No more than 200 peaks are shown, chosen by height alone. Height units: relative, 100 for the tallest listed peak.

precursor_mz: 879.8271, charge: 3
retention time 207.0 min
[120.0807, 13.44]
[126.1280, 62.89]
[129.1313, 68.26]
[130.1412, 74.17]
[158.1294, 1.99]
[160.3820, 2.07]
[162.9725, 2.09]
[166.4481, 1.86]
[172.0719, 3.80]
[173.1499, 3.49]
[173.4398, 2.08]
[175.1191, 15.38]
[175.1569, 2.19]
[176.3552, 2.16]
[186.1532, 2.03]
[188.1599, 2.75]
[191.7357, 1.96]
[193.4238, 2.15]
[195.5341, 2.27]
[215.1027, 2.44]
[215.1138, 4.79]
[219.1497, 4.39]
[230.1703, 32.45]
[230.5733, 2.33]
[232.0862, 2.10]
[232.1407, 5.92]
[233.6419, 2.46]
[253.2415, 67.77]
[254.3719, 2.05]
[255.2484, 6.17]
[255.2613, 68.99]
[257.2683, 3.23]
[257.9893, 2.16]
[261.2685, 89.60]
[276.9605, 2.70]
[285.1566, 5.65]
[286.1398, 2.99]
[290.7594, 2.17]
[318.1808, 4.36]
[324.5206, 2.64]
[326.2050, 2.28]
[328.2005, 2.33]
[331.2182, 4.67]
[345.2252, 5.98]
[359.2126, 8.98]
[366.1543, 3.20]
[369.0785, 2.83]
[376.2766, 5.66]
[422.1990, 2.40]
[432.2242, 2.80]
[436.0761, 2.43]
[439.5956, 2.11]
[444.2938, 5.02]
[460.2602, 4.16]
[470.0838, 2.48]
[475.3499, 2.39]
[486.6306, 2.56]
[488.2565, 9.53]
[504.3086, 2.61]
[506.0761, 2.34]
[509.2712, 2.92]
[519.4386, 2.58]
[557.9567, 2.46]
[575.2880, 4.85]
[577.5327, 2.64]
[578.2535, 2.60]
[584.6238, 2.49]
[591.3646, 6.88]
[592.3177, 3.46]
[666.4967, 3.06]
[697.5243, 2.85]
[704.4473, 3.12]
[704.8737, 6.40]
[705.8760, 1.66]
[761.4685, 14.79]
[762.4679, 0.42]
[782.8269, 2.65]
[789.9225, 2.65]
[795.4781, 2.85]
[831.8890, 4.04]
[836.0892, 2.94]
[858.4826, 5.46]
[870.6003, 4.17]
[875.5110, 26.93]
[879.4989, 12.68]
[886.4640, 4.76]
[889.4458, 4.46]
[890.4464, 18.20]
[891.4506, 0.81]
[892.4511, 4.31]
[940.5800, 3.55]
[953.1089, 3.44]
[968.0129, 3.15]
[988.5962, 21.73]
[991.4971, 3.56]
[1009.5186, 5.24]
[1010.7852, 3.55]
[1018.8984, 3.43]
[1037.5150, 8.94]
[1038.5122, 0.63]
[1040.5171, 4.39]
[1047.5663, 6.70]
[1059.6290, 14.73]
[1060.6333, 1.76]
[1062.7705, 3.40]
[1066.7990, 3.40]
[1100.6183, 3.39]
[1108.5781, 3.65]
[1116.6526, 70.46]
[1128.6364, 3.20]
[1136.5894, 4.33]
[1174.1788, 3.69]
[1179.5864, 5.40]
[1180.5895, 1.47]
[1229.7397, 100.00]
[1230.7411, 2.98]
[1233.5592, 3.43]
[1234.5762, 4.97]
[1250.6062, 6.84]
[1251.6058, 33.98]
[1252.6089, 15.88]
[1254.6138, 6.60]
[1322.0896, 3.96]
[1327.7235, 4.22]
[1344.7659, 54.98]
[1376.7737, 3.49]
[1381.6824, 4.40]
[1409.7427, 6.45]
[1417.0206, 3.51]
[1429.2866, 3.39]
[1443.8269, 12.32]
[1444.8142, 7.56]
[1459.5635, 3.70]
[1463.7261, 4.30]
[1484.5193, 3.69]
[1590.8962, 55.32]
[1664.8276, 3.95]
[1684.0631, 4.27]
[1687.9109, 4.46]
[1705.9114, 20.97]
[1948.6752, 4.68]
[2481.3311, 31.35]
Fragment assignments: y1 +R 175.1191; y2 +G 232.1407; y3 +L 345.2252; y4 +V 444.2938; y5 +F 591.3646; y6 +L 704.4473; y7 +G 761.4685; y8 +N 875.5110; y9 +L 988.5962; y10 +A 1059.6290; y11 +G 1116.6526; y12 +I 1229.7397; y13 +D 1344.7659; y14 +V 1443.8269; y15 +F 1590.8962; b1 +(+229.16)-E 359.2126; b2 +E 488.2565; b3 +S 575.2880; b5 +K(+229.16)D 1047.5663; b8++ +FVD 704.8737; b10++ +IG 789.9225; y2-NH3 215.1138; y3-NH3 328.2005; y8-NH3 858.4826; y16-H2O 1687.9109; a1 331.2182; a2 460.2602; internal NG 172.0719; internal VD 215.1027; internal LNG 285.1566; internal DIG 286.1398; internal GLF 318.1808; internal NGLF 432.2242; imm. F 120.0807; cleaved tag 230.1703; reporter ion 126.1280; reporter ion 129.1313; reporter ion 130.1412; y7 13C 762.4679; y10 13C 1060.6333; y12 13C 1230.7411
Likeliest peptide: (+229.16)-EESK(+229.16)DFVDIGALNGLFVLGR
Conf.: 99%
Monoisotopic mass: 2636.4579 Da
Bond coverage: 18 of 19
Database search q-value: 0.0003
Protein: ATP-citrate synthase (MGAL_10B008351, A0A8B6DV70)
Neutral mass: 2636.459 Da
Order not shown by the fragments: K4-D5

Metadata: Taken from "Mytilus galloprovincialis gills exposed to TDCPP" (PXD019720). The material is from Mytilus galloprovincialis. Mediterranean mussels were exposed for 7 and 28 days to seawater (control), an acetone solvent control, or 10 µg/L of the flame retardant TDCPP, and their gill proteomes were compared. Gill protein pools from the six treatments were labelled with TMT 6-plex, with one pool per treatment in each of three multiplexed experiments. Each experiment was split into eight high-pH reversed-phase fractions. Conditions of this sample: run type: fraction series; material: gills; mixed conditions: control, solvent control (acetone) and TDCPP 10 µg/L at 7 and 28 days; extract: high pH reversed-phase peptide fraction; fraction: fraction 6. Protease: trypsin. Instrument = LTQ Orbitrap Elite.